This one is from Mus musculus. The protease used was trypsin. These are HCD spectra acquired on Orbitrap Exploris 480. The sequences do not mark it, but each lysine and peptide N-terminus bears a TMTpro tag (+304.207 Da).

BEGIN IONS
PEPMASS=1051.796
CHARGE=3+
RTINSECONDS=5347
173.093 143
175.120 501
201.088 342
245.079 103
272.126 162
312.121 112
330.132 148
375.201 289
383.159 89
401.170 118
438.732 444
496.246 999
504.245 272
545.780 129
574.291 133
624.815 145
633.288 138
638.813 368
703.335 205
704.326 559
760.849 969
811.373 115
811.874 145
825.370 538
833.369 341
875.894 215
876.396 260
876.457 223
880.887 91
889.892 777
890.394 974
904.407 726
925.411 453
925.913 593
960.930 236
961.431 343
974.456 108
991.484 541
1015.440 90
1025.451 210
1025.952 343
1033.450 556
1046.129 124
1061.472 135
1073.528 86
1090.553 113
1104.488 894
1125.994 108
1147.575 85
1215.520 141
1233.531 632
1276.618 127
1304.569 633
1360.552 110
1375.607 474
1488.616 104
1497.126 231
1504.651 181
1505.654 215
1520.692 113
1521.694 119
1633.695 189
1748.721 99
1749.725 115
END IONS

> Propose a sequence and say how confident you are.
RGGGEDDVGEEDEEAAEAEAEAEEAER 99%

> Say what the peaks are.
| m/z | ion |
|---|---|
| 173.093 | int EA-CO |
| 175.120 | y(1) |
| 201.088 | int EA |
| 245.079 | int ED |
| 272.126 | int DVG |
| 330.132 | int DDV |
| 375.201 | y(3) |
| 401.170 | int DVGE |
| 438.732 | b(6) 2+ |
| 496.246 | b(7) 2+ |
| 504.245 | y(4) |
| 545.780 | b(8) 2+ |
| 574.291 | b(9) 2+ |
| 633.288 | y(5) |
| 638.813 | b(10) 2+ |
| 703.335 | b(11) 2+ |
| 704.326 | y(6) |
| 760.849 | b(12) 2+ |
| 825.370 | b(13) 2+ |
| 833.369 | y(7) |
| 876.457 | b(6) |
| 880.887 | b(14)-H2O 2+ |
| 889.892 | b(14) 2+ |
| 890.394 | b(14) 2+ isotope |
| 904.407 | y(8) |
| 925.411 | b(15) 2+ |
| 925.913 | b(15) 2+ isotope |
| 960.930 | b(16) 2+ |
| 961.431 | b(16) 2+ isotope |
| 974.456 | b(7)-NH3 |
| 991.484 | b(7) |
| 1015.440 | y(9)-H2O |
| 1025.451 | b(17) 2+ |
| 1025.952 | b(17) 2+ isotope |
| 1033.450 | y(9) |
| 1046.129 | prec-NH3 3+ |
| 1073.528 | b(8)-NH3 |
| 1090.553 | b(8) |
| 1104.488 | y(10) |
| 1147.575 | b(9) |
| 1215.520 | y(11)-H2O |
| 1233.531 | y(11) |
| 1276.618 | b(10) |
| 1304.569 | y(12) |
| 1375.607 | y(13) |
| 1504.651 | y(14) |
| 1505.654 | y(14) isotope |
| 1520.692 | b(12) |
| 1521.694 | b(12) isotope |
| 1633.695 | y(15) |
| 1748.721 | y(16) |
| 1749.725 | y(16) isotope |